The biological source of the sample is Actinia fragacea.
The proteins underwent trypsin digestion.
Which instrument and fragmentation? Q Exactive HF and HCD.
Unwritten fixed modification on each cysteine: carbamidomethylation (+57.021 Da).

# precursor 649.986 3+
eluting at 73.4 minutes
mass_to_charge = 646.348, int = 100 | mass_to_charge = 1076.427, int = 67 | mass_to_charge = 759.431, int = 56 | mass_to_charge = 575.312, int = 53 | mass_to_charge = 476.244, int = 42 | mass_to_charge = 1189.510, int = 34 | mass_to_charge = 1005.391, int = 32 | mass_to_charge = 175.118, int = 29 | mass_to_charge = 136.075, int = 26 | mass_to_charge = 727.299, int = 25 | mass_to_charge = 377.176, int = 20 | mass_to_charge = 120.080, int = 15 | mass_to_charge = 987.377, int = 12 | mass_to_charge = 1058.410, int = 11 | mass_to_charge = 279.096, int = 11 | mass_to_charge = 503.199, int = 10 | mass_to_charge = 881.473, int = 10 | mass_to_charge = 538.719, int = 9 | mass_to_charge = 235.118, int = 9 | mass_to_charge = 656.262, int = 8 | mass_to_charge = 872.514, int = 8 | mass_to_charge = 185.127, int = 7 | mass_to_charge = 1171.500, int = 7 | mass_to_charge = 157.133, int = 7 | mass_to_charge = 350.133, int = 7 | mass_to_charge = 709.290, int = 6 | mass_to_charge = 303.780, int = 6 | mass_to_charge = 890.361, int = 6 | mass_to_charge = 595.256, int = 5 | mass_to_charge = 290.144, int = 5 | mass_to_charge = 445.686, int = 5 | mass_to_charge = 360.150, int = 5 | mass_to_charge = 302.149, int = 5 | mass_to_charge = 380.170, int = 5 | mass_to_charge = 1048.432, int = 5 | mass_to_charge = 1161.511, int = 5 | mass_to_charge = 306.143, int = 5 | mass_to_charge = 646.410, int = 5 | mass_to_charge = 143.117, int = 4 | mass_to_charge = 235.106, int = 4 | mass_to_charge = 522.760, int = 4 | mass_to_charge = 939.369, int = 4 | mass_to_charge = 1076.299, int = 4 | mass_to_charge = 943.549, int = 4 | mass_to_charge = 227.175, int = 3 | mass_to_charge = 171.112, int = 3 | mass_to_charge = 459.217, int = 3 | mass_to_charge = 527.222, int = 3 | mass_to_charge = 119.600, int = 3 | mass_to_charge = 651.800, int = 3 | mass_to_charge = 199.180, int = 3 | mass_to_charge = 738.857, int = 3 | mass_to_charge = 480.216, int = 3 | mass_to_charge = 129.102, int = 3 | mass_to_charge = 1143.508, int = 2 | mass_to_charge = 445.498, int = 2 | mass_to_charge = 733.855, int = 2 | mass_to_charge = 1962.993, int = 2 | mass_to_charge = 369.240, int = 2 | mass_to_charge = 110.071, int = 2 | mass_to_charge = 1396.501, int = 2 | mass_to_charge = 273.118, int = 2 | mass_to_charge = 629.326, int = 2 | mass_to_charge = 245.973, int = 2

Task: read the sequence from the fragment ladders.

The precursor at m/z 649.986, charge 3+, has a neutral mass of 1946.936 Da.

y series, C-terminal residue first, counted from water plus a proton (19.018):
y1 175.118: +156.100 = R
y2 290.144: +115.026 = D
y3 377.176: +87.032 = S
y4 476.244: +99.068 = V
y5 575.312: +99.068 = V
y6 646.348: +71.036 = A
y7 759.431: +113.083 = L/I
y8 872.514: +113.083 = L/I
y9 943.549: +71.035 = A
Final y -> MH+: 1004.39 = a stretch of undetermined residues

With a proton (1.007) as the starting point, the b ladder from the N-terminus reads:
b2 235.118: +234.111 = a gap that fits A + Y, or F + S, or H + P (order open)
b4 527.222: +292.104 = a gap that fits E + Y (order open)
b5 656.262: +129.040 = E
b6 727.299: +71.037 = A
b7 890.361: +163.062 = Y
b8 1005.391: +115.030 = D
b9 1076.427: +71.036 = A
b10 1189.510: +113.083 = L/I

These steps get as far as [234.111][292.104]EAYDALLAVVSDR, leaving the gaps open. I and L are not distinguished.

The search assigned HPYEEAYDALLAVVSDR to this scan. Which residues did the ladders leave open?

Gap 234.111 -> HP (234.112)
Gap 292.104 -> YE (292.106)
Total: 1946.937 Da calculated, 1946.936 Da from the precursor.

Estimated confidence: 99%
Peak labels: 175.118 y1, 290.144 y2, 377.176 y3, 476.244 y4, 575.312 y5, 646.348 y6, 759.431 y7, 872.514 y8, 943.549 y9, 235.118 b2, 527.222 b4, 656.262 b5, 727.299 b6, 890.361 b7, 445.686 b7 2+, 1005.391 b8, 503.199 b8 2+, 1076.427 b9, 538.719 b9 2+, 1189.510 b10, 595.256 b10 2+, 651.800 b11 2+, 273.118 y2-NH3, 360.150 y3-NH3, 459.217 y4-NH3, 629.326 y6-NH3, 380.170 b3-H2O, 709.290 b6-H2O, 987.377 b8-H2O, 1058.410 b9-H2O, 1171.500 b10-H2O, 1048.432 a9, 1161.511 a10, 143.117 internal AV-CO, 157.133 internal AL-CO, 171.112 internal AV, 185.127 internal AL, 199.180 internal LL-CO, 227.175 internal LL, 235.106 internal AY, 279.096 internal YD, 350.133 internal AYD, 110.071 H immonium, 136.075 Y immonium